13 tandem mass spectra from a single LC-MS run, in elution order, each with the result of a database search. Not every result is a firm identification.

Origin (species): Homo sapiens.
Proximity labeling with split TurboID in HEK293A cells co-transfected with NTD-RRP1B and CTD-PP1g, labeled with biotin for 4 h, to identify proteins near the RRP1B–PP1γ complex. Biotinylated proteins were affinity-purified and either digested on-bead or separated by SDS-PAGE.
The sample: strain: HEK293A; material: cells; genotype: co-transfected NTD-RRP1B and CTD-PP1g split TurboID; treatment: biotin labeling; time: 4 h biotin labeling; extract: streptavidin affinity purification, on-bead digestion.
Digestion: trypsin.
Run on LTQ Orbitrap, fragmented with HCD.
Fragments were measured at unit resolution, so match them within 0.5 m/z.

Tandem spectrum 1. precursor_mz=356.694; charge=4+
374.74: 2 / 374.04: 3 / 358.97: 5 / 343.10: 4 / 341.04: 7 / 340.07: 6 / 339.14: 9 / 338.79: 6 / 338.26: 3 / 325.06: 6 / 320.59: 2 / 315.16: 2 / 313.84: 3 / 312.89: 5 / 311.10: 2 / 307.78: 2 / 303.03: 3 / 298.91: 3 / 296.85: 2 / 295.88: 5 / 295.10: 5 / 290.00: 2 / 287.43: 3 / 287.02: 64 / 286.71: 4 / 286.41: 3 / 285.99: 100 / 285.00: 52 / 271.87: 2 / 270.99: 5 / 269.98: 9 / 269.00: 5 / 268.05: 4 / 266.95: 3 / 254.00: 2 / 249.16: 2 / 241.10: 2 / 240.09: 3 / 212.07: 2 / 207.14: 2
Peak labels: none made
Assignment: unassigned

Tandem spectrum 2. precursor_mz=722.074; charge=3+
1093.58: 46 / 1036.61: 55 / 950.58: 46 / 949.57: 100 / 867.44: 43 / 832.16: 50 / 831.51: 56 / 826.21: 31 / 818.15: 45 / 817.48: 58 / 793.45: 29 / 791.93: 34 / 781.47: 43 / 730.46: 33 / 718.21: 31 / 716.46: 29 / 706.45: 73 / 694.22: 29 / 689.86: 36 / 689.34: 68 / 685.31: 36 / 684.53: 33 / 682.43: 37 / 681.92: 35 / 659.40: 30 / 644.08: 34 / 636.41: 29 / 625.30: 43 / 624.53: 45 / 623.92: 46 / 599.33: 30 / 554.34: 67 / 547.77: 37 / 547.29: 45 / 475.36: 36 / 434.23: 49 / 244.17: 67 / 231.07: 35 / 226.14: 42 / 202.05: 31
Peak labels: {"244.17": "y2+", "554.34": "y6+", "682.43": "y7+", "781.47": "y8+", "949.57": "y10+", "1036.61": "y11+", "817.48": "y17++", "202.05": "b2+", "226.14": "y2-H2O+", "599.33": "b12-H2O++", "716.46": "precursor-H2O+++", "950.58": "y10+ isotope"}
Assignment: NSSNKPAVTTKSPAVKPAAAPK (0.90)

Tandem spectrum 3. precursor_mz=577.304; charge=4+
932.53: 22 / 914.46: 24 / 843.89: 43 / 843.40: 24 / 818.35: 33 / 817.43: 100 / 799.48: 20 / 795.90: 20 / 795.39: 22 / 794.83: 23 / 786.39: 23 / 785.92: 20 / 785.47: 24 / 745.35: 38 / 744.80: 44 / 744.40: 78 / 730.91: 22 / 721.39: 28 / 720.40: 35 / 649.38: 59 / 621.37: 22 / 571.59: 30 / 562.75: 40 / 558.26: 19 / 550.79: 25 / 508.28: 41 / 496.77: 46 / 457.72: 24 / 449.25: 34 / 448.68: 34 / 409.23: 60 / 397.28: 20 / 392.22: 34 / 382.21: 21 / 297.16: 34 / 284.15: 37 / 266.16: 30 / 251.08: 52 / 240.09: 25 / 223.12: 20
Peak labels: {"284.15": "y2+", "397.28": "y3+", "785.47": "y6+", "794.83": "y13++", "843.89": "y14++", "562.75": "y14+++", "251.08": "b2+", "508.28": "b4+", "621.37": "b5+", "266.16": "y2-H2O+", "785.92": "y13-H2O++", "223.12": "a2+"}
Assignment: LHKEIPETTRTSQMQELHK (0.99)

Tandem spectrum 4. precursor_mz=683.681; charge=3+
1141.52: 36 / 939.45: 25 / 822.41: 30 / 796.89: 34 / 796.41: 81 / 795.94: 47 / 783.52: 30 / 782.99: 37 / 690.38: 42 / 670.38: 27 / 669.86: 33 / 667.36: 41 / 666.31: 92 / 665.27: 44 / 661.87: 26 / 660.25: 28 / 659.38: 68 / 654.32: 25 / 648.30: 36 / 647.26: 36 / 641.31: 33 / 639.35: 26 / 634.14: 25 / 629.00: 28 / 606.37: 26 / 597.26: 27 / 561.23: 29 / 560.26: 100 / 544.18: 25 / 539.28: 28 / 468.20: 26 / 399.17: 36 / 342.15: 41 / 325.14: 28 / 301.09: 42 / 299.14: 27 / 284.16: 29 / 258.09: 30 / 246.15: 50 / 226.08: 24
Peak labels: none made
Assignment: unknown

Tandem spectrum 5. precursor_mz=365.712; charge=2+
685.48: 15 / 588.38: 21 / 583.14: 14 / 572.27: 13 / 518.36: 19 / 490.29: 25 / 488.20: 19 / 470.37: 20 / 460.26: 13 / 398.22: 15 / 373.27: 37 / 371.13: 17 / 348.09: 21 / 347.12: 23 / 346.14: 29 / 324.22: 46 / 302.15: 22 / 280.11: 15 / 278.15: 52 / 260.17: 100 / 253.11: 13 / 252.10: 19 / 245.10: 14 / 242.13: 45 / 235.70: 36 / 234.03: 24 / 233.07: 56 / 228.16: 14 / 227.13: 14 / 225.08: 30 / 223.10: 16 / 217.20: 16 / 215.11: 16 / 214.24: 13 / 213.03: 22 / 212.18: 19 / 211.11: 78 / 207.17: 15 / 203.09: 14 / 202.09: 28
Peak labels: none made
Assignment: no confident match

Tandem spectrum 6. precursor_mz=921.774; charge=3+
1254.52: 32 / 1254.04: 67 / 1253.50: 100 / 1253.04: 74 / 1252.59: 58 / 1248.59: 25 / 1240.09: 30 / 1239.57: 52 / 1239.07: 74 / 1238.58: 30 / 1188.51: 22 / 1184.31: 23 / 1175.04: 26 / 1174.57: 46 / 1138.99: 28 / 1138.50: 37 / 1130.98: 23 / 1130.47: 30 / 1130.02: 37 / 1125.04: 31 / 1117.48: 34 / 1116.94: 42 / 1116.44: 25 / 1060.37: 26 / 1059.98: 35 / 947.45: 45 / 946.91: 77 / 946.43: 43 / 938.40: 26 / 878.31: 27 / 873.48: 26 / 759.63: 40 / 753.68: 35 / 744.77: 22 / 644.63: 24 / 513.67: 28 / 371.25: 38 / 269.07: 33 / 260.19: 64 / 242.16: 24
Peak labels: {"260.19": "y2+", "1248.59": "y22++", "269.07": "b2+", "878.31": "b7+", "946.91": "b16++", "1138.50": "b20++", "759.63": "b20+++", "1188.51": "b21++", "1253.04": "b22++", "242.16": "y2-H2O+", "1175.04": "y21-NH3++ or y21-H2O++"}
Assignment: HMEMYADRESRGSVLEPEGTVEIK (0.90)

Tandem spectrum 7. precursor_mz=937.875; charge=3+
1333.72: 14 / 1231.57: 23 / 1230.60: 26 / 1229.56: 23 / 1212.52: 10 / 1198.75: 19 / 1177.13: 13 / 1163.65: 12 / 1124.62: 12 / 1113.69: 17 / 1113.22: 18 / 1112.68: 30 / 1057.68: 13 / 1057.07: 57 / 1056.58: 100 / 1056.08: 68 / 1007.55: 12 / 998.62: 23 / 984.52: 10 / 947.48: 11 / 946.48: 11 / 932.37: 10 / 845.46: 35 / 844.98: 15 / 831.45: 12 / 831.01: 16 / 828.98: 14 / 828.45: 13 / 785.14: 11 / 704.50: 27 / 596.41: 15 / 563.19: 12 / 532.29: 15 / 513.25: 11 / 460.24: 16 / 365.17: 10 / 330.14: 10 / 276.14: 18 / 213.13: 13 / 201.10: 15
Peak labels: {"276.14": "y2+", "460.24": "y4+", "946.48": "y18++", "213.13": "b2+", "845.46": "b16++", "998.62": "b19++", "1056.58": "b20++", "704.50": "b20+++", "1112.68": "b21++", "1177.13": "b22++", "785.14": "b22+++", "1212.52": "b23++", "1333.72": "b25++"}
Assignment: VLKDLPRVEGRPGASLPPLDLQALEK (0.90)

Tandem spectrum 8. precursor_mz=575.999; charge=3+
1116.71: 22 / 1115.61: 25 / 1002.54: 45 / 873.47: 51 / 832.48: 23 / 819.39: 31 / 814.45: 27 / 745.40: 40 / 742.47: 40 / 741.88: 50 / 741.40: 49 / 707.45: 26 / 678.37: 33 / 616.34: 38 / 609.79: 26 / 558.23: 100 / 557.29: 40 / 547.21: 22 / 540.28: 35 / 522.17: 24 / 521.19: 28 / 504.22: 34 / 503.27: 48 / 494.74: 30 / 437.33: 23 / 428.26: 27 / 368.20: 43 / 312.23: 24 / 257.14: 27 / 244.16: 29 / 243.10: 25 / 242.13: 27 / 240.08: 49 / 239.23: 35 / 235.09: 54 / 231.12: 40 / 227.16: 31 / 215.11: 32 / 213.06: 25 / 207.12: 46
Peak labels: {"503.27": "y4+", "616.34": "y5+", "745.40": "y6+", "873.47": "y7+", "437.33": "y7++", "1002.54": "y8+", "1115.61": "y9+", "558.23": "y9++", "227.16": "b2+", "242.13": "b4++", "428.26": "y7-H2O++", "707.45": "b6-NH3+", "547.21": "b9-H2O++ or b9-NH3++", "1116.71": "y9+ isotope"}
Assignment: LIQQQLEKELNTLR (0.95)

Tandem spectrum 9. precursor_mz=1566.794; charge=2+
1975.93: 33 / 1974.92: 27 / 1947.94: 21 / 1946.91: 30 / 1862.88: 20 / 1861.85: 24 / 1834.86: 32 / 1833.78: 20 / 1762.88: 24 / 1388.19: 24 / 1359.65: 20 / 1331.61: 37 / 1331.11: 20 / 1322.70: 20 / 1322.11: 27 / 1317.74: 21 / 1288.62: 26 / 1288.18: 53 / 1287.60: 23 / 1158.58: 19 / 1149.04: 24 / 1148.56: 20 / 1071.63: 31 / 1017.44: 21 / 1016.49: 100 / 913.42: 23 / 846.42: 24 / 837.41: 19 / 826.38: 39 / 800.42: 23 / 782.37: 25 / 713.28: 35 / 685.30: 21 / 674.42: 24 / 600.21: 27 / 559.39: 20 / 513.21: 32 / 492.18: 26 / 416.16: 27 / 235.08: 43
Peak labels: {"559.39": "y5+", "674.42": "y6+", "837.41": "y7+", "1071.63": "y9+", "1158.58": "y10+", "1016.49": "b10+", "1288.62": "b13+", "1359.65": "b14+", "846.42": "b17++", "1762.88": "b18+", "1861.85": "b19+", "1974.92": "b20+", "1149.04": "b23++", "1287.60": "b25++", "1331.11": "b26++", "1946.91": "a20+", "1017.44": "b10+ isotope", "1862.88": "b19+ isotope", "1975.93": "b20+ isotope"}
Assignment: SGEGMGIRLDNASAFQGAVISPHYDSLLVK (0.90)

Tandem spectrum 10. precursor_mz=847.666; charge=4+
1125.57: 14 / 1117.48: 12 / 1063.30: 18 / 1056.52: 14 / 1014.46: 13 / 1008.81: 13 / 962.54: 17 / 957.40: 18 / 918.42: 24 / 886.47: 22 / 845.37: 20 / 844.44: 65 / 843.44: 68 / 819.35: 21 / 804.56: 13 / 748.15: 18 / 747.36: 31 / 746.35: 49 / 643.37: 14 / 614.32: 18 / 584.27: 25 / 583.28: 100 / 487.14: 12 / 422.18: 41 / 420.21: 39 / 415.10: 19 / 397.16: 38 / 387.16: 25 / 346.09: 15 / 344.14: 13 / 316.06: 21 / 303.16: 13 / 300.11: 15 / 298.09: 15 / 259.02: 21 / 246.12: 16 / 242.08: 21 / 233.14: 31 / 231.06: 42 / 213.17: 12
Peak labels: {"246.12": "y2+", "420.21": "y4+", "583.28": "y5+", "746.35": "y6+", "843.44": "y7+", "422.18": "y7++", "957.40": "y8+", "1014.46": "y9+", "962.54": "y25+++", "259.02": "b2+", "346.09": "b3+", "819.35": "b8+", "614.32": "b17+++", "316.06": "y3-NH3+", "1125.57": "y10-H2O+", "242.08": "b2-NH3+", "415.10": "b4-H2O+", "487.14": "b5-NH3+", "231.06": "a2+", "584.27": "y5+ isotope"}
Assignment: [Gln->pyro-Glu]-QFSSADEAALKEPIIKKFEEEGNPYYSSAR (0.90)

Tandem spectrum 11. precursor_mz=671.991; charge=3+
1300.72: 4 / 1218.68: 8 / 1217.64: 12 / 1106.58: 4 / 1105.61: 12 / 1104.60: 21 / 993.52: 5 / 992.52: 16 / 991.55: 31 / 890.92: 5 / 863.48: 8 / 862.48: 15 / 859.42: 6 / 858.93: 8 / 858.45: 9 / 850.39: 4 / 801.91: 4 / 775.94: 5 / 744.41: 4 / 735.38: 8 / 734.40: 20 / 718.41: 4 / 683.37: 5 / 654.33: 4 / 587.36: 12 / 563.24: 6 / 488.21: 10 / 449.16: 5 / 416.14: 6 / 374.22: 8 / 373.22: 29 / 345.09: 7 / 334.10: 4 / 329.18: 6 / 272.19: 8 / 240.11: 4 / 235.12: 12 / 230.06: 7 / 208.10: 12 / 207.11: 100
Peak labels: {"272.19": "y2+", "373.22": "y3+", "488.21": "y4+", "587.36": "y5+", "734.40": "y6+", "862.48": "y7+", "991.55": "y8+", "1104.60": "y9+", "1217.64": "y10+", "718.41": "y12++", "775.94": "y13++", "890.92": "y15++", "235.12": "b2+", "207.11": "a2+", "374.22": "y3+ isotope", "735.38": "y6+ isotope", "863.48": "y7+ isotope", "992.52": "y8+ isotope", "1105.61": "y9+ isotope", "1218.68": "y10+ isotope"}
Assignment: SFNDDAM[Oxidation]LIEKFVDTPR (0.99)

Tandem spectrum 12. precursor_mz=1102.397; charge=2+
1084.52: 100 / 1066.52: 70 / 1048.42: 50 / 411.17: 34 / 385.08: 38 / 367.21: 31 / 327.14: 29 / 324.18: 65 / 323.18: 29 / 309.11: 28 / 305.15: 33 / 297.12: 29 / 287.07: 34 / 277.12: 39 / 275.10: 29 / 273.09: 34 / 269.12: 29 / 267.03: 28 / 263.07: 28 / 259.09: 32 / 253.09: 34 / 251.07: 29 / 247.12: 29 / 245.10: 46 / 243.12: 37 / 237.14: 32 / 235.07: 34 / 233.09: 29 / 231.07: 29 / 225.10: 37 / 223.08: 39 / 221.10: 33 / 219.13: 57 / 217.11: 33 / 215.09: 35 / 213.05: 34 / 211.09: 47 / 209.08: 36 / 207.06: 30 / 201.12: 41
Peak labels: none made
Assignment: unidentified

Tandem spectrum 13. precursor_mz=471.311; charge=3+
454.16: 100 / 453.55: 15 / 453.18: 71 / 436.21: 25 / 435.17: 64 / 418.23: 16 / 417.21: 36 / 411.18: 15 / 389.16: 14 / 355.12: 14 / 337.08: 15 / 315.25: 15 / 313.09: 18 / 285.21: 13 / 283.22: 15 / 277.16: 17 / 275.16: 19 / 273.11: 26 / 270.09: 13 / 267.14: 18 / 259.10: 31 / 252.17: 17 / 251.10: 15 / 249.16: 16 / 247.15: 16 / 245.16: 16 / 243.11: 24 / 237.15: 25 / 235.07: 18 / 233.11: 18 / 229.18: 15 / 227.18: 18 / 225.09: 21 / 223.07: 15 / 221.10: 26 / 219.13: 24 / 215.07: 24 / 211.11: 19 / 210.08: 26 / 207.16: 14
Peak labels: none made
Assignment: unidentified